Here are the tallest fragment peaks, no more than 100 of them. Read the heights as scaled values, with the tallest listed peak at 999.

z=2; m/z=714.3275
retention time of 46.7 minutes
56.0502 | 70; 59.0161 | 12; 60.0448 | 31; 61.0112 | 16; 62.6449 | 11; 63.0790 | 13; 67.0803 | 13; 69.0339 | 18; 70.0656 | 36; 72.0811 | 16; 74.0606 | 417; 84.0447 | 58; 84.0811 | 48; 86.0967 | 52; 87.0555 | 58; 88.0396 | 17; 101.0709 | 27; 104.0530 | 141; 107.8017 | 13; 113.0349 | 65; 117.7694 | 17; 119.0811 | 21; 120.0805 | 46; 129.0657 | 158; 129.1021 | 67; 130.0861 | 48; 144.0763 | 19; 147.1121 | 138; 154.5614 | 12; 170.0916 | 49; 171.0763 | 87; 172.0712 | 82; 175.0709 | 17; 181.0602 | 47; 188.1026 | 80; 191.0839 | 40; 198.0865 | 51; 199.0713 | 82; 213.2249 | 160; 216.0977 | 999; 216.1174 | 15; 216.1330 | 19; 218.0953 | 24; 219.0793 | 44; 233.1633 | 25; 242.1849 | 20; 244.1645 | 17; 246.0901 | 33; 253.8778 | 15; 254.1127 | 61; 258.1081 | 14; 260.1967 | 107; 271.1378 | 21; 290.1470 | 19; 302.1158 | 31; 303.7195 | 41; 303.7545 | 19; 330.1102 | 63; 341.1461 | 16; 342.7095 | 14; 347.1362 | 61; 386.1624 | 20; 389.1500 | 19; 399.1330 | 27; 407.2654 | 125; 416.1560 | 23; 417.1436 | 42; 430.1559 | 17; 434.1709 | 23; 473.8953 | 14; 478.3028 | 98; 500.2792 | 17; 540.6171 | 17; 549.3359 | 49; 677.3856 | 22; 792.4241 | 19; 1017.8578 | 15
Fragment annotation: 147.1121 y1 +K; 260.1967 y2 +L; 407.2654 y3 +F; 478.3028 y4 +A; 549.3359 y5 +A; 792.4241 y7 +DQ; 216.0977 b2 +TN; 347.1362 b3 +M; 434.1709 b4 +S; 129.1021 y1-H2O; 130.0861 y1-NH3; 242.1849 y2-H2O; 198.0865 b2-H2O; 199.0713 b2-NH3; 330.1102 b3-NH3; 416.1560 b4-H2O; 417.1436 b4-NH3; 74.0606 a1; 188.1026 a2; 175.0709 internal-SS; 191.0839 internal-MS-CO; 218.0953 internal-NM-CO; 219.0793 internal-MS; 246.0901 internal-NM; 271.1378 internal-QAA; 290.1470 internal-AAF; 430.1559 internal-DDQA; 60.0448 imm S; 84.0447 imm Q-NH3; 84.0811 imm K-NH3; 86.0967 imm L/I; 87.0555 imm N; 88.0396 imm D; 101.0709 imm Q; 104.0530 imm M; 120.0805 imm F
Best hit: TNMSSDDQAAFLK, high
Elemental formula: C59H94N16O23S
Monoisotopic mass: 1426.6398 Da
Precursor error: +0.4 ppm
Explained intensity: 70%
Bond coverage: 9 of 12
Neutral mass: 1426.640 Da
Cleavage: one end was not made by the enzyme
Residues whose order the peaks leave open: T1-N2, S5-D6, D7-Q8

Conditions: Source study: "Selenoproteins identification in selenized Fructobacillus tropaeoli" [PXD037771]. The sample was taken from Fructobacillus tropaeoli. Cell-free extract separated by SEC (Superdex 200) with ICP-MS detection of Se; main peak collected, reduced (DTT), alkylated (iodoacetamide), trypsin digested on filter; nanoLC C18 90 min gradient, Q Exactive HF MS/MS. Sample details: strain: CRL 2034; material: cell-free extract; medium: MRSf; time: 24 h growth; extract: size-exclusion chromatography selenium peak fraction, trypsin digest. Digestion: trypsin. The measurements used Q Exactive HF as the mass spectrometer and HCD for fragmentation.